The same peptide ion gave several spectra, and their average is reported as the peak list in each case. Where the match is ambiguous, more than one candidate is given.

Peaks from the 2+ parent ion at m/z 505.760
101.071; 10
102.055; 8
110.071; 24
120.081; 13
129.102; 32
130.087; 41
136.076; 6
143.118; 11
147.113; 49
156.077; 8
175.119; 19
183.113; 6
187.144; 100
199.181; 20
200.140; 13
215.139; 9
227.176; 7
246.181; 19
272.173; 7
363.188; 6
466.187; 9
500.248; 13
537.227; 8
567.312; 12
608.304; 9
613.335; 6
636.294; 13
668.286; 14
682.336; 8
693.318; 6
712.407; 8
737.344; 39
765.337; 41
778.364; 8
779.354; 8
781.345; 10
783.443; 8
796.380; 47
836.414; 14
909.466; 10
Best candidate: TLNDAVEVK with a sodium ion in place of a proton (+21.982 Da) (unlocalised)
Match probability: 99%
Protein match: Large ribosomal subunit protein uL6 (rplF, P0AG55)
Matched peaks:
m/z 147.113: y1+ +K
m/z 246.181: y2+ +V
m/z 682.336: y6+
m/z 796.380: y7+ +N
m/z 909.466: y8+ +L
m/z 215.139: b2+ +TL
m/z 466.187: b4+ +ND[Cation:Na]
m/z 537.227: b5+ +A
m/z 636.294: b6+ +V
m/z 765.337: b7+ +E
m/z 129.102: y1-H2O+
m/z 130.087: y1-NH3+
m/z 778.364: y7-H2O+
m/z 779.354: y7-NH3+
m/z 187.144: a2+
m/z 608.304: a6+
m/z 737.344: a7+
m/z 102.055: immonium E

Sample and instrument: Species of origin: Escherichia coli. Fragmentation was carried out by HCD.